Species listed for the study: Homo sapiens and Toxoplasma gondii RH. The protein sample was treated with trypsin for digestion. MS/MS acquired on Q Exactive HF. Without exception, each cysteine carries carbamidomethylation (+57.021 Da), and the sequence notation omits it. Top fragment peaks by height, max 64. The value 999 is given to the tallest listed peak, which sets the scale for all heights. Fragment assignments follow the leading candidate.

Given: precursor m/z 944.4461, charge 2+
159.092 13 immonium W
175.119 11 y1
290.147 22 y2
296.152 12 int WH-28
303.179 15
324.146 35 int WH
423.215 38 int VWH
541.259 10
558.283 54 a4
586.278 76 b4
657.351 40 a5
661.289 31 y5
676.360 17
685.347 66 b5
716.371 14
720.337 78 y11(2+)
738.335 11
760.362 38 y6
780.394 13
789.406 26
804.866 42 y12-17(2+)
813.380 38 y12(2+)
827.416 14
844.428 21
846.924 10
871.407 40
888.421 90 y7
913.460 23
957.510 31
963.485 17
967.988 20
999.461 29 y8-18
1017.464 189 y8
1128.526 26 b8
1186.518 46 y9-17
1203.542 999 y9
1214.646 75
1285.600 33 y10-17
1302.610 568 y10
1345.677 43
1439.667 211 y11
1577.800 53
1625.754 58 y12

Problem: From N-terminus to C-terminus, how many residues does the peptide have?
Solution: 14 amino acid residues.

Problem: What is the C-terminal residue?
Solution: Arginine, i.e. R.

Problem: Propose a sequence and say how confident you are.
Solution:
1. YVWHVWEQVQQDDR	99%

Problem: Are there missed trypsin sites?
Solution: Count: 0.

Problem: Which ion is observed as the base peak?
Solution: The ion observed at m/z 1203.542 is y9. It represents the last 9 residues (WEQVQQDDR), charge 1+.